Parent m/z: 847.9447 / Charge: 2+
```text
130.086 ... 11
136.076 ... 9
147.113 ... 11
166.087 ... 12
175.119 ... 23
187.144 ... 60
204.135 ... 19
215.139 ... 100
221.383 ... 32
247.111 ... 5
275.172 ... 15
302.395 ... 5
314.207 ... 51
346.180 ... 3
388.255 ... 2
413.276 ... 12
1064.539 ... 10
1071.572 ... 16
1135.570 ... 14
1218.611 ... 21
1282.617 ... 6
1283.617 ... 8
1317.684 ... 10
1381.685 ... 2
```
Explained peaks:
  130.086 y1-NH3+
  147.113 y1+
  187.144 a2+
  204.135 y2+
  215.139 b2+
  247.111 internal VM[Oxidation]
  275.172 y3+
  314.207 b3+
  346.180 internal VVM[Oxidation]
  388.255 y4+
  413.276 b4+
  1064.539 y10+
  1071.572 y11-CH4SO+
  1135.570 y11+
  1218.611 y12-CH4SO+
  1282.617 y12+
  1283.617 y12+ 13C
  1317.684 y13-CH4SO+
  1381.685 y13+
Putative peptide: TLVVM[Oxidation]ANTGEM[Oxidation]KLAGK [very strong]
Modifications: oxidation on M5 and oxidation on M11 | Calculated monoisotopic mass: 1693.8743 Da | Precursor neutral mass: 1693.875 Da | Residues the ladder does not order: T1-L2, N7-K12

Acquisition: Proteins were digested with trypsin. Spectra were acquired on Q Exactive.